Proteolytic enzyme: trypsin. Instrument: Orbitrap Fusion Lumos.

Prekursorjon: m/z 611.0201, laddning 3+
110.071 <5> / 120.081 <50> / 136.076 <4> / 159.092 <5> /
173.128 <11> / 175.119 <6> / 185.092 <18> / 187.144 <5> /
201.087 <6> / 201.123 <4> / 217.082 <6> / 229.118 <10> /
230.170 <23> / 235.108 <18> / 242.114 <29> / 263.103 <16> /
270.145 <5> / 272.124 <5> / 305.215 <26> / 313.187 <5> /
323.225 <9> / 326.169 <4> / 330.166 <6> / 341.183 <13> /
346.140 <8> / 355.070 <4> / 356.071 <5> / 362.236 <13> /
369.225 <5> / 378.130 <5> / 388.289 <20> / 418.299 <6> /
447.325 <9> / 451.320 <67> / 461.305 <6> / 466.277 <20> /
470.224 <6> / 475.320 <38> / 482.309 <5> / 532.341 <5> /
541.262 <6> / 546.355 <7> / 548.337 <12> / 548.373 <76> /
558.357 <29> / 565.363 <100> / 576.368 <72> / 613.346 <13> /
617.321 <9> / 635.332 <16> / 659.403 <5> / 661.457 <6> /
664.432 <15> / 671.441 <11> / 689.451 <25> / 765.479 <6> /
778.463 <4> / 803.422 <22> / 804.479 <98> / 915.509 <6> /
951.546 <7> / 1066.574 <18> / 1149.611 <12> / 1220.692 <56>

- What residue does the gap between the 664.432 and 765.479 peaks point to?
  The spacing comes out at 101.047. That corresponds to threonine (T), residue mass 101.048.

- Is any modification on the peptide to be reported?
  Yes, namely a TMTpro tag on the N-terminus and a TMTpro tag on K11.

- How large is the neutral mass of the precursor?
  With 1.00728 as the proton mass, (m/z − 1.00728) × 3 = 1830.038 Da.

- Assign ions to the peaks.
  - imm(F), 120.081
- TV-CO internal, 173.128
- TV internal, 201.123
- DT internal, 217.082
- ID internal, 229.118
- DF-CO internal, 235.108
- DF internal, 263.103
- tag ion, 305.215
- TID internal, 330.166
- b1, 362.236
- DFD internal, 378.130
- a2, 447.325
- y1, 451.320
- b2, 475.320
- y2-NH3, 548.337
- a3, 548.373
- b3-H2O, 558.357
- y2, 565.363
- b3, 576.368
- a4, 661.457
- y3, 664.432
- b4-H2O, 671.441
- b4, 689.451
- y4, 765.479
- b5, 804.479
- b6, 951.546
- b7, 1066.574
- b8-H2O, 1149.611

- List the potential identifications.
  (tmtpro)-GITIDFDTVNK(tmtpro) (99%)

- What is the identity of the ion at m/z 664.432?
  m/z 664.432: y3, the last 3 residues (VNK), charge 1+.

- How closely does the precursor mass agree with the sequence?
  The calculated value is m/z 611.0201, and the resulting error is 0.0 ppm.

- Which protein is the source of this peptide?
  Glycine--tRNA ligase (Gars1, Q9CZD3), residues 659 to 669.